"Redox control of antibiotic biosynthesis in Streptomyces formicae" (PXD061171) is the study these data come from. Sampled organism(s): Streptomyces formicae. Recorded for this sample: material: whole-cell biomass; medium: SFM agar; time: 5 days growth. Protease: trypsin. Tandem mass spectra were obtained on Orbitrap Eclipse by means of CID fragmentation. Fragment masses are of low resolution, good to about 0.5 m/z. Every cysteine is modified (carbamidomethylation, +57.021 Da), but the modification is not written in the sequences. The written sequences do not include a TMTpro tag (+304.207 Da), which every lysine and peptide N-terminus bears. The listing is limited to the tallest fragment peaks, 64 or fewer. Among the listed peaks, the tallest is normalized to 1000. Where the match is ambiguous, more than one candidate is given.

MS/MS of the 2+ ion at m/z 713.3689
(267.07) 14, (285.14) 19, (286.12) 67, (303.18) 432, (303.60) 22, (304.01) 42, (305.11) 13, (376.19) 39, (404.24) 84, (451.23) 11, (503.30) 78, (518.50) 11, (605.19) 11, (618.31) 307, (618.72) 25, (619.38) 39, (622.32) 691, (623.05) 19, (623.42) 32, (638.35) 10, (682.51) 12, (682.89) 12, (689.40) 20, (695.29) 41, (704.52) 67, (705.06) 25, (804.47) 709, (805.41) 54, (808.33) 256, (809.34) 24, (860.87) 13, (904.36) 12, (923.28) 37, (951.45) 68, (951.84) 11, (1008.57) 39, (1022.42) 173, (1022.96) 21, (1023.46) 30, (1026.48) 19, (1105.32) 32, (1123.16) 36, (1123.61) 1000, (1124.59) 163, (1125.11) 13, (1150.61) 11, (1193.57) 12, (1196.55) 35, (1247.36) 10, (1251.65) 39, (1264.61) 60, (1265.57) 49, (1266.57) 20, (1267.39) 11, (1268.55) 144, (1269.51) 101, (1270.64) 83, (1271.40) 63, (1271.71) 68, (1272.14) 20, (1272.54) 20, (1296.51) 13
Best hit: VVDADFGDQR
Match probability: 0.99
Other candidates: none close
Modified residues: only the fixed ones | Elemental formula: C55[13C]7H97N15[15N]2O21 | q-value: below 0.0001 | Source protein: Uncharacterized protein (KY5_0409c, A0A291Q1P1) | Residues: 90-99 | Species: Streptomyces formicae | Measured neutral mass: 1424.723 Da | Stretches of unproven order: none
Explained peaks:
(267.07) 14 [none], (285.14) 19 [none], (286.12) 67 [y2-NH3], (303.18) 432 [y2], (303.60) 22 [none], (304.01) 42 [none], (305.11) 13 [none], (376.19) 39 [a1], (404.24) 84 [b1], (451.23) 11 [none], (503.30) 78 [b2], (518.50) 11 [none], (605.19) 11 [none], (618.31) 307 [b3], (618.72) 25 [none], (619.38) 39 [none], (622.32) 691 [y5], (623.05) 19 [none], (623.42) 32 [none], (638.35) 10 [none], (682.51) 12 [none], (682.89) 12 [none], (689.40) 20 [b4], (695.29) 41 [none], (704.52) 67 [precursor-H2O(2+)], (705.06) 25 [none], (804.47) 709 [b5], (805.41) 54 [b5 M+1], (808.33) 256 [y7], (809.34) 24 [y7 M+1], (860.87) 13 [none], (904.36) 12 [none], (923.28) 37 [y8], (951.45) 68 [b6], (951.84) 11 [none], (1008.57) 39 [b7], (1022.42) 173 [y9], (1022.96) 21 [none], (1023.46) 30 [none], (1026.48) 19 [none], (1105.32) 32 [none], (1123.16) 36 [none], (1123.61) 1000 [b8], (1124.59) 163 [b8 M+1], (1125.11) 13 [none], (1150.61) 11 [none], (1193.57) 12 [none], (1196.55) 35 [none], (1247.36) 10 [none], (1251.65) 39 [b9], (1264.61) 60 [none], (1265.57) 49 [none], (1266.57) 20 [none], (1267.39) 11 [none], (1268.55) 144 [none], (1269.51) 101 [none], (1270.64) 83 [none], (1271.40) 63 [none], (1271.71) 68 [none], (1272.14) 20 [none], (1272.54) 20 [none], (1296.51) 13 [none]